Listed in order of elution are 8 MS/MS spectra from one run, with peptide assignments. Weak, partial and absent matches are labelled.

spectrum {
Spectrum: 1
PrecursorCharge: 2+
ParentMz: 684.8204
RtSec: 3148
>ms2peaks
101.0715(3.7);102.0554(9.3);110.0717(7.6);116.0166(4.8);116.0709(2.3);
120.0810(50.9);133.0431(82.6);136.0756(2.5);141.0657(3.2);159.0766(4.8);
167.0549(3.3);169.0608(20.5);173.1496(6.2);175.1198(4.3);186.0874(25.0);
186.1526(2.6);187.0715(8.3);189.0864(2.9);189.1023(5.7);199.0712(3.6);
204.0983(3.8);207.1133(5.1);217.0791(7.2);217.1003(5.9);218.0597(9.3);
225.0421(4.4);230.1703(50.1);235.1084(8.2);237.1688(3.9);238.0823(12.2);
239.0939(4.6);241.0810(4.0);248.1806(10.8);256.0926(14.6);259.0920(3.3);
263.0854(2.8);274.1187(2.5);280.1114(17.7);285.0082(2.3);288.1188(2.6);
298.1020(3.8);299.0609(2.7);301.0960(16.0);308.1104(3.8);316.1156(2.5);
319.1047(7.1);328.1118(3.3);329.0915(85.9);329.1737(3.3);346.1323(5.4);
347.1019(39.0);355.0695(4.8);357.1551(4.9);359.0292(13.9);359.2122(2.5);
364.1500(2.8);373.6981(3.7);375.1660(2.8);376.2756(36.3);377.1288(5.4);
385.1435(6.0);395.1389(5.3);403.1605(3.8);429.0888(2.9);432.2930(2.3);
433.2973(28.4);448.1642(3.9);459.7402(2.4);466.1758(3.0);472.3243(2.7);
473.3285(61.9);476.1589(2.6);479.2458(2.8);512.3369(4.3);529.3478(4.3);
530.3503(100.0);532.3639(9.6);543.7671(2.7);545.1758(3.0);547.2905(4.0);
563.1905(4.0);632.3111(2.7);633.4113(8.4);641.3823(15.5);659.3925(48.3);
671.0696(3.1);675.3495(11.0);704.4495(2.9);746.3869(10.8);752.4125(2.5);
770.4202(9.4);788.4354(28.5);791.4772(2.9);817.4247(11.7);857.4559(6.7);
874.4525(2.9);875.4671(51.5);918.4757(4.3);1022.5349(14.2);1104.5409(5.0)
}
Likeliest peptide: EGC[Carbamidomethyl]FSEEGPK[TMT6plex], high, 99%
Modified residues: carbamidomethylation on C3 and a TMT 6/10/11-plex tag on K10
Precursor mass error: +2.4 ppm
Fragment ions: a1 at 102.0554; Imm-F at 120.0810; Imm-C(cam) at 133.0431; a2 at 159.0766; b2-H2O at 169.0608; b2 at 187.0715; internal FS-CO at 207.1133; internal GC[Carbamidomethyl] at 218.0597; cleaved tag at 230.1703; internal FS at 235.1084; internal EE-H2O at 241.0810; internal EE at 259.0920; internal EEG-H2O at 298.1020; internal EEG at 316.1156; a3 at 319.1047; b3-H2O at 329.0915; b3 at 347.1019; internal FSE at 364.1500; y1 at 376.2756; internal C[Carbamidomethyl]FS-H2O at 377.1288; internal C[Carbamidomethyl]FS at 395.1389; y2 at 473.3285; b4-H2O at 476.1589; y3-H2O at 512.3369; y3 at 530.3503; b5-H2O at 563.1905; y4-H2O at 641.3823; y4 at 659.3925; y5-H2O at 770.4202; y5 at 788.4354; y6-H2O at 857.4559; y6 at 875.4671; y7 at 1022.5349

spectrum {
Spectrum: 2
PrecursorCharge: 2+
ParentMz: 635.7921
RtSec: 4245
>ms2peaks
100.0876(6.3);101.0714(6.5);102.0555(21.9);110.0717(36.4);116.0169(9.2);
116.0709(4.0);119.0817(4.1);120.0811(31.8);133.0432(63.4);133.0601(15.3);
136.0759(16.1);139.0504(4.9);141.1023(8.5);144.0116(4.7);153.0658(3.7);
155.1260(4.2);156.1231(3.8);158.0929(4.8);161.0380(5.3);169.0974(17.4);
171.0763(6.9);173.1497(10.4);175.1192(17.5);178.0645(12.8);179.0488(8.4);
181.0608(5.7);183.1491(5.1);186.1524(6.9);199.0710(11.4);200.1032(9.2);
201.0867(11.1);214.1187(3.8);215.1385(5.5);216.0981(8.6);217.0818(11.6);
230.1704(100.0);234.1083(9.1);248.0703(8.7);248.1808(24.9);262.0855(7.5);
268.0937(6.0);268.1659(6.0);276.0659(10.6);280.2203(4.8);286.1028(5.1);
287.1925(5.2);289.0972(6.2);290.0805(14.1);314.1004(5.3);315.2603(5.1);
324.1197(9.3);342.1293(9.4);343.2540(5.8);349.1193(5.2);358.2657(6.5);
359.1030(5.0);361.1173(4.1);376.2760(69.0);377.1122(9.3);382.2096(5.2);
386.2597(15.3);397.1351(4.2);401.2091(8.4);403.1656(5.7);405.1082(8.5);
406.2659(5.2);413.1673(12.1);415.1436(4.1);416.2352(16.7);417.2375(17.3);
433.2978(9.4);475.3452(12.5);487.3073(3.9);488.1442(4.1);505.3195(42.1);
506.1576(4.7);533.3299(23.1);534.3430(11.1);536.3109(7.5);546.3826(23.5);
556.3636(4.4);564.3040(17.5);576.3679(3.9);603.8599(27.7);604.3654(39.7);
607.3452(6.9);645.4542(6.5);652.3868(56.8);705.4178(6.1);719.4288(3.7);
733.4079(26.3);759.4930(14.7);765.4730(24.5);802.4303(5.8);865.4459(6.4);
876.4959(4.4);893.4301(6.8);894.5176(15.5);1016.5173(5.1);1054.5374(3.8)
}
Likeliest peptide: [TMT6plex]-GVFAEC[Carbamidomethyl]C[Carbamidomethyl]QA, medium, 65%
Fragment ions: Imm-Q at 101.0714; Imm-E at 102.0555; Imm-F at 120.0811; Imm-C(cam) at 133.0432; y2-H2O at 200.1032; y2-NH3 at 201.0867; cleaved tag at 230.1704; b1 at 287.1925; a2 at 358.2657; y3-NH3 at 361.1173; b2 at 386.2597; b3 at 533.3299; a4 at 576.3679; b4 at 604.3654; a5 at 705.4178; b5 at 733.4079; a6 at 865.4459; b6 at 893.4301

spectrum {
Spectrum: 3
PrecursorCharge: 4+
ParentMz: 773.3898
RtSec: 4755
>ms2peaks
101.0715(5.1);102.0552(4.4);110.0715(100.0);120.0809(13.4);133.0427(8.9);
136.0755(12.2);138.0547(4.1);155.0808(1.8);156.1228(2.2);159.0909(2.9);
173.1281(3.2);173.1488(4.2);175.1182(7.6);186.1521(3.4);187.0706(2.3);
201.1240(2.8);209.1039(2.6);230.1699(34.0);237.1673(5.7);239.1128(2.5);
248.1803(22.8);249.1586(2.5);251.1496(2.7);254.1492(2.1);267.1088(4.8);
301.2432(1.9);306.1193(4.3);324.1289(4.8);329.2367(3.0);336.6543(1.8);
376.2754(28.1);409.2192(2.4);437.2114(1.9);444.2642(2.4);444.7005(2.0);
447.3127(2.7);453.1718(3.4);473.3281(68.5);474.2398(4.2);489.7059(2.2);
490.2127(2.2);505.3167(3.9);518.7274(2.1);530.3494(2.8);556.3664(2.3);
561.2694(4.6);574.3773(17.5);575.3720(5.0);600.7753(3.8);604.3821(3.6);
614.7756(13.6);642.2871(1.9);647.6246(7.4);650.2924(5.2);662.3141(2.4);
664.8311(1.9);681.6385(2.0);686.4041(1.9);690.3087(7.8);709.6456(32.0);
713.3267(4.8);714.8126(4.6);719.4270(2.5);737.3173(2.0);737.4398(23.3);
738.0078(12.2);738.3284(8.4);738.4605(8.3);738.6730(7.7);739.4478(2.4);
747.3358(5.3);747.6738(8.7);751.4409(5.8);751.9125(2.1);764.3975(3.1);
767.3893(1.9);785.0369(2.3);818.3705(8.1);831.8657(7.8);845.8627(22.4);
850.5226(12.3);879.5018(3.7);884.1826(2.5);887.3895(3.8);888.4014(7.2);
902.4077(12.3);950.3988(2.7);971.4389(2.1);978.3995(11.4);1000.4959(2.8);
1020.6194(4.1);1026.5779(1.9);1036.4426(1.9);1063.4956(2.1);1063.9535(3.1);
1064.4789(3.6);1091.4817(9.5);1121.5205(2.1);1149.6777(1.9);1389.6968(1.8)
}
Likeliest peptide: [TMT6plex]-EDSEQC[Carbamidomethyl]IHAEDFIHEGIIYTPK[TMT6plex] with an M+1 precursor, high, 99%
Modified residues: a TMT 6/10/11-plex tag on the N-terminus, carbamidomethylation on C6 and a TMT 6/10/11-plex tag on K22
Fragment ions: Imm-Q at 101.0715; Imm-E at 102.0552; Imm-H at 110.0715; Imm-F at 120.0809; Imm-C(cam) at 133.0427; Imm-Y at 136.0755; internal EG at 187.0706; internal HA at 209.1039; cleaved tag at 230.1699; y2++ at 237.1673; internal HE-CO at 239.1128; internal IH at 251.1496; internal HE at 267.1088; internal HEG-H2O at 306.1193; internal HEG at 324.1289; y1 at 376.2754; internal IHEG at 437.2114; internal HAED at 453.1718; y2 at 473.3281; b2 at 474.2398; y3-H2O at 556.3664; b3 at 561.2694; y3 at 574.3773; b8++ at 614.7756; b14+++ at 647.6246; b9++ at 650.2924; a4 at 662.3141; b4 at 690.3087; b16+++ at 709.6456; b10++ at 714.8126; y4-H2O at 719.4270; y4 at 737.4398; b17+++ at 747.3358; b17+++ isotope at 747.6738; b18+++ at 785.0369; b5 at 818.3705; b12++ at 845.8627; y5 at 850.5226; b13++ at 902.4077; b6 at 978.3995; y7 at 1020.6194; a7 at 1063.4956; b16++ at 1063.9535; b7 at 1091.4817; y8 at 1149.6777

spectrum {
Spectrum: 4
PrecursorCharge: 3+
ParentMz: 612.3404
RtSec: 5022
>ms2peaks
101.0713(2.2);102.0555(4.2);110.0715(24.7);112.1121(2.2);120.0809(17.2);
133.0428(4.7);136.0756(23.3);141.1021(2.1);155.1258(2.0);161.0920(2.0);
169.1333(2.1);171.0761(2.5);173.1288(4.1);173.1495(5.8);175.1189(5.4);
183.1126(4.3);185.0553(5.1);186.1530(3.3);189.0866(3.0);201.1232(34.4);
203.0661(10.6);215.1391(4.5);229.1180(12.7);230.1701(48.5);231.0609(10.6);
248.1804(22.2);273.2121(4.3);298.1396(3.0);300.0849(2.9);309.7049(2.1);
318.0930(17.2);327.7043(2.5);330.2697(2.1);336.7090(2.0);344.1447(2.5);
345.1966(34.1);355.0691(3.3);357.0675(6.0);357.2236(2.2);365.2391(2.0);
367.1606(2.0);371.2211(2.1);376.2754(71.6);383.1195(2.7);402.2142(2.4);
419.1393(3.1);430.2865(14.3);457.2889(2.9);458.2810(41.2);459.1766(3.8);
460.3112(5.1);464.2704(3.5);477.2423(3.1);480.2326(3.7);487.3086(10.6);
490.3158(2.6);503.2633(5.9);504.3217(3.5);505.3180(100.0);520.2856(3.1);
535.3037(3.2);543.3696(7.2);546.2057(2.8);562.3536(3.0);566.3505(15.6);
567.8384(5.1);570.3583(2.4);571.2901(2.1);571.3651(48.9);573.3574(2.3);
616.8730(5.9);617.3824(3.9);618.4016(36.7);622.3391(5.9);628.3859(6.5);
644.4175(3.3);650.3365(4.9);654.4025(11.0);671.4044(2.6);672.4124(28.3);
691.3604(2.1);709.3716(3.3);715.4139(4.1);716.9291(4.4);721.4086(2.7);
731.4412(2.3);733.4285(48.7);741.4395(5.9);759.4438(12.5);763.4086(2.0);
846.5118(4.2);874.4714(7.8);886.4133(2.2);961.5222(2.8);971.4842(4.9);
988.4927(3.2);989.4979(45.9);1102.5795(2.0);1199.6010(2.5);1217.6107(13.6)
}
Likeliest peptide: [TMT6plex]-DILTSN[Deamidated]DIDIEK[TMT6plex], high, 99%
Modified residues: a TMT 6/10/11-plex tag on the N-terminus, deamidation on N6 and a TMT 6/10/11-plex tag on K12
Precursor mass error: +0.9 ppm
Fragment ions: Imm-E at 102.0555; internal TS-CO at 161.0920; internal TS-H2O at 171.0761; internal SN[Deamidated]-H2O at 185.0553; internal TS at 189.0866; internal DI-CO at 201.1232; internal SN[Deamidated] at 203.0661; internal LT at 215.1391; internal DI at 229.1180; cleaved tag at 230.1701; internal N[Deamidated]D at 231.0609; internal SN[Deamidated]D-H2O at 300.0849; y3++ at 309.7049; internal SN[Deamidated]D at 318.0930; internal N[Deamidated]DI at 344.1447; b1 at 345.1966; y1 at 376.2754; internal TSN[Deamidated]D at 419.1393; a2 at 430.2865; b2 at 458.2810; y2-H2O at 487.3086; y2 at 505.3180; a3 at 543.3696; b3 at 571.3651; y3 at 618.4016; a4 at 644.4175; b4-H2O at 654.4025; b4 at 672.4124; y4-H2O at 715.4139; y4 at 733.4285; b5-H2O at 741.4395; b5 at 759.4438; y5 at 846.5118; b6 at 874.4714; b7-H2O at 971.4842; b7 at 989.4979; b8 at 1102.5795; b9-H2O at 1199.6010; b9 at 1217.6107

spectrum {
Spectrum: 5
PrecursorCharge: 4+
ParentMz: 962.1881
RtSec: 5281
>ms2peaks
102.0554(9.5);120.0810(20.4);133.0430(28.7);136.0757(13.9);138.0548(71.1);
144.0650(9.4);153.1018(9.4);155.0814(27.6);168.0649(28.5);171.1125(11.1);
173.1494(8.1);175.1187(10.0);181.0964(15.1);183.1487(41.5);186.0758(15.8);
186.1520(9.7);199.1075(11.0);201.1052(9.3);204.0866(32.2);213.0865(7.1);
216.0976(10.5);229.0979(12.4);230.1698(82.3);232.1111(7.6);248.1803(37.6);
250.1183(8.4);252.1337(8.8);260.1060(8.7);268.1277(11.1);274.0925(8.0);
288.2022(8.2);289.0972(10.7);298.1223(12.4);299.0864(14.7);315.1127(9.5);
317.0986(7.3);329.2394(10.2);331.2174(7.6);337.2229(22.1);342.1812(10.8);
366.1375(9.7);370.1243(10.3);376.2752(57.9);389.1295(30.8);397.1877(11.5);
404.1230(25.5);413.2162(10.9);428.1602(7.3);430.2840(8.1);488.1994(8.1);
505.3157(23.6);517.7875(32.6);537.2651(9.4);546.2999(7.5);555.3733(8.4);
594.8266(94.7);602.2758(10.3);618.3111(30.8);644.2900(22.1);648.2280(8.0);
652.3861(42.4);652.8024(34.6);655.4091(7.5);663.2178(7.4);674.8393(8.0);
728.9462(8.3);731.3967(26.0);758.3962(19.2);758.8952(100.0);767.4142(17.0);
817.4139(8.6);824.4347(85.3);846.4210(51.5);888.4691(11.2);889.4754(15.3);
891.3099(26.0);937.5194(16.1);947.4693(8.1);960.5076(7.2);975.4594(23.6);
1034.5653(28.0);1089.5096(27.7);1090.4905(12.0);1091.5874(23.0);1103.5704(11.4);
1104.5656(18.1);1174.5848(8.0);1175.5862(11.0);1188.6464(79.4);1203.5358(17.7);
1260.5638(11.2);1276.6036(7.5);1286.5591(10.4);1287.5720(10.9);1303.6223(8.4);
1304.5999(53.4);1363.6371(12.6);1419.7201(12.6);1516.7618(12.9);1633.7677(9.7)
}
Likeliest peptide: [TMT6plex]-VC[Carbamidomethyl]ELDENNTPM[Oxidation]C[Carbamidomethyl]VC[Carbamidomethyl]QDPTSC[Carbamidomethyl]PGPIGDFEK[TMT6plex] with an M+2 precursor, medium, 80%; else [TMT6plex]-VC[Carbamidomethyl]ELDENNTP[Oxidation]MC[Carbamidomethyl]VC[Carbamidomethyl]QDPTSC[Carbamidomethyl]PGPIGDFEK[TMT6plex] with an M+2 precursor, very low, 15%
Fragment ions under the best match: Imm-E at 102.0554; Imm-F at 120.0810; Imm-C(cam) at 133.0430; cleaved tag at 230.1698; internal PGP at 252.1337; internal C[Carbamidomethyl]PG at 315.1127; b1 at 329.2394; y1 at 376.2752; internal C[Carbamidomethyl]QD at 404.1230; y2 at 505.3157; y7++ at 517.7875; internal PGPIGD at 537.2651; y8++ at 546.2999; y9++ at 594.8266; b3 at 618.3111; y3 at 652.3861; y10++ at 674.8393; b4 at 731.3967; y4 at 767.4142; y13++ at 817.4139; y5 at 824.4347; b5 at 846.4210; y6 at 937.5194; a6 at 947.4693; b6 at 975.4594; y7 at 1034.5653; b7 at 1089.5096; y8 at 1091.5874; y9 at 1188.6464; a9 at 1276.6036; b9-NH3 at 1287.5720; b9 at 1304.5999

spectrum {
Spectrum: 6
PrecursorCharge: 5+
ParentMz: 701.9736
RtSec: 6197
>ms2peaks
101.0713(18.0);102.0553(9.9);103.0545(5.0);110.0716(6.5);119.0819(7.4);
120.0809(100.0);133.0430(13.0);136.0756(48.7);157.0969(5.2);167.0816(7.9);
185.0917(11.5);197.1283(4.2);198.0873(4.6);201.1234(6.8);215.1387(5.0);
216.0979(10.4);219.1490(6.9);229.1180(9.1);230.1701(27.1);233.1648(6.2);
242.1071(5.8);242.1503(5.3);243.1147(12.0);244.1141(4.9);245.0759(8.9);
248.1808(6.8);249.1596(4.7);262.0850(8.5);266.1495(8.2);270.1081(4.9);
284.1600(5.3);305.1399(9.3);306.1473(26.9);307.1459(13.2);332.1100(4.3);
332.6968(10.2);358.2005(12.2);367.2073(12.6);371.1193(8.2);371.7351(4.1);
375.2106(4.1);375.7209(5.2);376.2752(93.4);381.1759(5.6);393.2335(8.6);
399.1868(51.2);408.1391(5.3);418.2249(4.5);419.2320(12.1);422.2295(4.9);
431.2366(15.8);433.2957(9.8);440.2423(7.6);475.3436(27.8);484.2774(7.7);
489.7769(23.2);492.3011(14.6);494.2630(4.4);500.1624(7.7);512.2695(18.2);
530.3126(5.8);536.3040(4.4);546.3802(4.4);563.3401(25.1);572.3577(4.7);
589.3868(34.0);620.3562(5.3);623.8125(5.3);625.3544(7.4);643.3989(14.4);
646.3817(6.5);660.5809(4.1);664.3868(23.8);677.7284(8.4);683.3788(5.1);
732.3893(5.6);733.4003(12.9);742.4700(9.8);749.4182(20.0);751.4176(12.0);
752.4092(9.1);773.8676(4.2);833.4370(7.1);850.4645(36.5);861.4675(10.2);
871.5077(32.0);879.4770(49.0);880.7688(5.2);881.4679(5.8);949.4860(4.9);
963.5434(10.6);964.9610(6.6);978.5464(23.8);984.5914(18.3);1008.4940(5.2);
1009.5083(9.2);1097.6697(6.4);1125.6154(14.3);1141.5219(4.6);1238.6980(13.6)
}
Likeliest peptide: [TMT6plex]-YVATSQVFLPSVDIIQGSDEYITC[Carbamidomethyl]NVK[TMT6plex] with an M+1 precursor, high, 98%
Modified residues: a TMT 6/10/11-plex tag on the N-terminus, carbamidomethylation on C24 and a TMT 6/10/11-plex tag on K27
Fragment ions: Imm-Q at 101.0713; Imm-E at 102.0553; Imm-F at 120.0809; Imm-C(cam) at 133.0430; Imm-Y at 136.0756; internal PS-CO at 157.0969; internal PS-H2O at 167.0816; internal PS at 185.0917; internal IT-H2O at 197.1283; internal SQ-H2O at 198.0873; internal DI-CO at 201.1234; internal IT at 215.1387; internal SQ at 216.0979; internal DI at 229.1180; cleaved tag at 230.1701; internal IQ at 242.1503; internal DE at 245.0759; internal TC[Carbamidomethyl] at 262.0850; internal PSV-H2O at 266.1495; internal PSV at 284.1600; internal SDE at 332.1100; y4++ at 375.2106; y1 at 376.2752; b1 at 393.2335; internal PSVD at 399.1868; internal DEY at 408.1391; y2 at 475.3436; b2 at 492.3011; internal PSVDI at 512.2695; b3 at 563.3401; y3-NH3 at 572.3577; y3 at 589.3868; internal PSVDII at 625.3544; b4-H2O at 646.3817; b4 at 664.3868; y4-NH3 at 732.3893; y4 at 749.4182; b5 at 751.4176; y5-NH3 at 833.4370; y5 at 850.4645; b6-H2O at 861.4675; b6 at 879.4770; y6 at 963.5434; b7 at 978.5464; b8 at 1125.6154; b9 at 1238.6980

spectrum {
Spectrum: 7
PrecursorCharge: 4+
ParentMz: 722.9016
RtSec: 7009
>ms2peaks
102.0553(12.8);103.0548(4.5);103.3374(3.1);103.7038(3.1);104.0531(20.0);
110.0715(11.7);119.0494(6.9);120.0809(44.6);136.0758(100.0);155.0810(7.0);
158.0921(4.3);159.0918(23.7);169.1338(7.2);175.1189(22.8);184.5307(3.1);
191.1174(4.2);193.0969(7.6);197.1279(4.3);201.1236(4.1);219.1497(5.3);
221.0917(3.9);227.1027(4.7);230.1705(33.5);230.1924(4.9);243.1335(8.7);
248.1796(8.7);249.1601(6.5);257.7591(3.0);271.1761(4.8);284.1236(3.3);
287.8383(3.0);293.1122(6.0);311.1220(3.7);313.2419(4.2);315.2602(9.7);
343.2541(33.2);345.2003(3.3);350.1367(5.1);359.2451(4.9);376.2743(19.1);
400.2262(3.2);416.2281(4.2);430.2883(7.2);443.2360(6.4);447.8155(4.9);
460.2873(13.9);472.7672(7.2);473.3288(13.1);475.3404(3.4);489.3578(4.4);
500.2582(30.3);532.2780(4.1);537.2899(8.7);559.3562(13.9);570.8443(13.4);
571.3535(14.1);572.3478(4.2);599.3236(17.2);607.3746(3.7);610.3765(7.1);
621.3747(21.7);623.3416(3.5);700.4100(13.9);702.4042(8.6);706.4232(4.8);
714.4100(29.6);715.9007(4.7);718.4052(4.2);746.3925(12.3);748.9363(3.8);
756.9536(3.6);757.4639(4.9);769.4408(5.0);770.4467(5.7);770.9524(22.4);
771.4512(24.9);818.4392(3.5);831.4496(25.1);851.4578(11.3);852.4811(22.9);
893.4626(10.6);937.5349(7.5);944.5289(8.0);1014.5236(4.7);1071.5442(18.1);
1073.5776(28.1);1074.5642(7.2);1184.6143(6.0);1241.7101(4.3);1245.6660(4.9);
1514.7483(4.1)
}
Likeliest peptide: [TMT6plex]-IPPK[TMT6plex]MDTWLYLGYEYVTALR with an M+1 precursor, high, 99%
Modified residues: a TMT 6/10/11-plex tag on the N-terminus and a TMT 6/10/11-plex tag on K4
Fragment ions: Imm-E at 102.0553; Imm-M at 104.0531; Imm-Y at 136.0758; y1-NH3 at 158.0921; Imm-W at 159.0918; y1 at 175.1189; internal GY-CO at 193.0969; internal VT at 201.1236; internal GY at 221.0917; cleaved tag at 230.1705; y2-NH3 at 271.1761; internal YE at 293.1122; a1 at 315.2602; b1 at 343.2541; internal GYE at 350.1367; b4++ at 447.8155; y4 at 460.2873; y5 at 559.3562; b6++ at 570.8443; b7++ at 621.3747; b8++ at 714.4100; b9++ at 770.9524; b9++ isotope at 771.4512; y7 at 851.4578; b10++ at 852.4811; b12++ at 937.5349; y8 at 1014.5236; y9 at 1071.5442

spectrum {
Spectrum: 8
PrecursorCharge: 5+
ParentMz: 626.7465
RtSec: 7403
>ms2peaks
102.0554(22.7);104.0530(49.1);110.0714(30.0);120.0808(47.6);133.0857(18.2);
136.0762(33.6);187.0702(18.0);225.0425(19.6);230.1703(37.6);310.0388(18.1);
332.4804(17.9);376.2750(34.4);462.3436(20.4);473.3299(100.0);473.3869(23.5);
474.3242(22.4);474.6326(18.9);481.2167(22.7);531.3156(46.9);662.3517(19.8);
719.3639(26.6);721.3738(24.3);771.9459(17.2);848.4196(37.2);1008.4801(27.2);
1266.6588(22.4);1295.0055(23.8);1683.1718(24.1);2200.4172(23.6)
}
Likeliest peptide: [TMT6plex]-GMLMGEVMSAVLSQEGIDILTHLPK[TMT6plex] with an M+2 precursor, fairly high, 90%
Modified residues: a TMT 6/10/11-plex tag on the N-terminus and a TMT 6/10/11-plex tag on K25
Fragment ions: Imm-E at 102.0554; Imm-M at 104.0530; Imm-H at 110.0714; internal GE at 187.0702; cleaved tag at 230.1703; y1 at 376.2750; y2 at 473.3299; b3 at 531.3156; b4 at 662.3517; b6 at 848.4196

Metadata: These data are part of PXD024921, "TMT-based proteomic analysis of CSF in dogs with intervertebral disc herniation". Origin (species): Canis lupus familiaris. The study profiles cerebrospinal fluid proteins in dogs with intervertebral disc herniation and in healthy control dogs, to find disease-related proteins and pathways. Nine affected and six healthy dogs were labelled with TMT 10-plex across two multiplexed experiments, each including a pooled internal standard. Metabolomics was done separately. Sample details: material: cerebrospinal fluid; multiplexed groups: intervertebral disc herniation and healthy control, with pooled internal standard. Protease: trypsin. Measurements were performed with Q Exactive Plus as the instrument.